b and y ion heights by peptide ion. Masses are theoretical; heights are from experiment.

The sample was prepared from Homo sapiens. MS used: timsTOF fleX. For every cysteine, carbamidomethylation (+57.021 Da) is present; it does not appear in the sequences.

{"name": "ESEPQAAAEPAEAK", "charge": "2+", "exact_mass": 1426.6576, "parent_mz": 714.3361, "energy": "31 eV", "mz_array": [346.124, 515.282, 571.236, 642.273, 644.325, 713.310, 715.362, 784.347, 786.399, 857.436, 913.390, 985.495, 1082.548, 1210.522, 1281.559], "intensity_array": [42, 50, 44, 51, 9, 34, 61, 56, 60, 100, 55, 48, 56, 12, 58], "assignment": ["b3", "y5", "b5", "b6", "y6", "b7", "y7", "b8", "y8", "y9", "b9", "y10", "y11", "b12", "b13"]}

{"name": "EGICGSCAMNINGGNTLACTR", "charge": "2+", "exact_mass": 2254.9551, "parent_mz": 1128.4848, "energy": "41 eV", "mz_array": [507.234, 721.366, 764.270, 949.452, 966.348, 1063.495], "intensity_array": [62, 76, 100, 14, 69, 65], "assignment": ["y4", "y6", "b7", "y9", "b9", "y10"]}

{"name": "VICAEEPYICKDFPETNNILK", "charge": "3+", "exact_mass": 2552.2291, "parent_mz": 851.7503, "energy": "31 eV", "mz_array": [373.190, 416.232, 444.228, 464.759, 573.270, 682.323, 702.313, 702.414, 739.869, 799.365, 813.371, 926.418, 926.469, 928.510, 990.990, 1055.512, 1075.513, 1075.578, 1091.030, 1171.046, 1190.605, 1204.069, 1227.588], "intensity_array": [38, 59, 30, 65, 50, 64, 24, 28, 29, 42, 50, 50, 52, 51, 59, 61, 37, 11, 50, 100, 19, 61, 32], "assignment": ["b3", "y7(2+)", "b4", "y8(2+)", "b5", "b11(2+)", "b6", "y6", "y12(2+)", "b7", "b13(2+)", "b15(2+)", "y15(2+)", "y8", "y16(2+)", "y17(2+)", "b9", "y9", "y18(2+)", "y19(2+)", "y10", "b20(2+)", "y20(2+)"]}